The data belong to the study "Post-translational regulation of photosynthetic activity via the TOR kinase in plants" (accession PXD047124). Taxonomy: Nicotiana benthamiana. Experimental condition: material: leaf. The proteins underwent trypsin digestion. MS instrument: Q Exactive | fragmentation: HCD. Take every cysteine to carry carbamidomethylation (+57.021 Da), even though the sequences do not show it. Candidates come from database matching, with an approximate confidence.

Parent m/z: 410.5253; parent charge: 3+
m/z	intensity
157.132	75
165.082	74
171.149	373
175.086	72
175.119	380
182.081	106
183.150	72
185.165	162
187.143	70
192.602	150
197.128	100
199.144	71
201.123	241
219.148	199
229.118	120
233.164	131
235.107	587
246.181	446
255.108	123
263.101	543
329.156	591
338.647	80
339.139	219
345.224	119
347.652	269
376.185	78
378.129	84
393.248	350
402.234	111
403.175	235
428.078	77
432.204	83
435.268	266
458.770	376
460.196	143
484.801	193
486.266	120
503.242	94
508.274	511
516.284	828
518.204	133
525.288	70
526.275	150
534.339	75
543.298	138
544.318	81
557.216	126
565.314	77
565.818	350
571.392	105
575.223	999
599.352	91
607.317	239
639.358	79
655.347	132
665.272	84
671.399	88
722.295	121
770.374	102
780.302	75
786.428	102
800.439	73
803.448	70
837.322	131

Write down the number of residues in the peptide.
Number of residues: 10.

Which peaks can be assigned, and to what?
mz,ion
575.223,b5
329.156,b3
508.274,y4
246.181,y2
393.248,y3
403.175,DRM internal
460.196,b4
518.204,DRMD internal
655.347,y5
837.322,b7
557.216,b5-H2O
722.295,b6
770.374,y6
197.128,y3^2
378.129,DFD internal
432.204,a4
165.082,b3^2

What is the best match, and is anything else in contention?
GDRMDFDFVK (0.99)
Further peaks fit a co-eluting peptide: VSQLEHVFIR, charge 3, m/z 409.90; its peaks: y1 175.119, y3 435.268, y4 534.339, y5 671.399, y6 800.439